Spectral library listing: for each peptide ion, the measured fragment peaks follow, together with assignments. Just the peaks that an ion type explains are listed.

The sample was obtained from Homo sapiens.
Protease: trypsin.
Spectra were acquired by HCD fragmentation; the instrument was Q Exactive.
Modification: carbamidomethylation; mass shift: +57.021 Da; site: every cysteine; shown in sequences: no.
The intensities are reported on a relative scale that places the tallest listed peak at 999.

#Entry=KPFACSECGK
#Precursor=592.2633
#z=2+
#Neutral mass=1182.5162
|mz|height|assignment|
|:-:|:-:|:-:|
|84.081|999|imm(K-NH3)|
|1055.428|889|y9|
|528.217|806|y9^2|
|129.102|608|y1-H2O|
|583.262|550|precursor-H2O^2|
|958.375|530|y8|
|583.750|521|precursor-NH3^2|
|811.304|319|y7|
|226.154|254|b2|
|364.163|241|y3|
|101.107|173|a1|
|580.233|164|y5|
|204.133|164|y2|
|147.111|147|y1|
|355.210|147|b3-H2O|
|740.260|142|y6|
|820.350|135|b7|
|802.363|116|b7-H2O|
|217.133|102|internal PF-CO|
|1037.403|65|b9|
|130.086|58|y1-NH3|
|133.042|55|imm(C(cam))|
|373.220|46|b3|
|186.122|42|y2-H2O|
|245.127|39|internal PF|
|493.202|39|y4|
|444.254|35|b4|
Conf.: very strong

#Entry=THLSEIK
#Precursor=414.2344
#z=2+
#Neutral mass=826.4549
|mz|height|assignment|
|:-:|:-:|:-:|
|129.102|999|y1-H2O|
|84.081|884|imm(K-NH3)|
|86.097|842|imm(L/I)|
|147.113|788|y1|
|589.356|776|y5|
|239.114|734|b2|
|260.197|585|y2|
|363.710|558|y6^2|
|130.086|365|y1-NH3|
|110.072|343|imm(H)|
|352.197|273|b3|
|568.271|234|b5|
|74.061|232|a1|
|476.271|215|y4|
|84.045|190|imm(E-H2O)|
|405.225|163|precursor-H2O^2|
|550.263|154|b5-H2O|
|102.055|143|imm(E)|
|330.164|79|internal LSE|
|60.045|77|imm(S)|
|101.107|45|imm(K)|
Conf.: very strong

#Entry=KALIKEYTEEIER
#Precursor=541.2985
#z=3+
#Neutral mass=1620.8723
|mz|height|assignment|
|:-:|:-:|:-:|
|535.623|999|precursor-NH3^3|
|747.394|713|y12^2|
|776.375|572|y6|
|675.330|479|y5|
|939.441|409|y7|
|1068.484|403|y8|
|546.288|384|y4|
|598.792|370|y9^2|
|136.076|243|imm(Y)|
|711.875|238|y11^2|
|417.245|226|y3|
|175.119|218|y1|
|535.296|202|precursor-H2O^3|
|1196.588|199|y9|
|655.334|191|y10^2|
|426.308|184|b4|
|738.391|142|y12-H2O^2|
|304.161|123|y2|
|183.113|114|b2-NH3|
|242.185|105|internal IK|
|185.129|88|internal AL|
|200.138|77|b2|
|296.194|71|b3-NH3|
|313.222|69|b3|
|415.242|69|b7-NH3^2|
|265.116|60|internal YT|
|738.881|59|y12-NH3^2|
|1050.461|58|y8-H2O|
|423.754|58|b7^2|
|333.711|55|b6-NH3^2|
|231.096|54|internal TE|
|398.310|49|a4|
|554.400|49|b5|
|298.211|49|internal ALI|
|657.313|47|y5-H2O|
|683.439|47|b6|
|528.278|46|y4-H2O|
|129.112|39|imm(R)|
|157.133|29|internal AL-CO|
|703.363|28|y11-NH3^2|
|237.122|28|internal YT-CO|
|247.107|26|internal YT-H2O|
|295.210|26|b3-H2O|
Conf.: very strong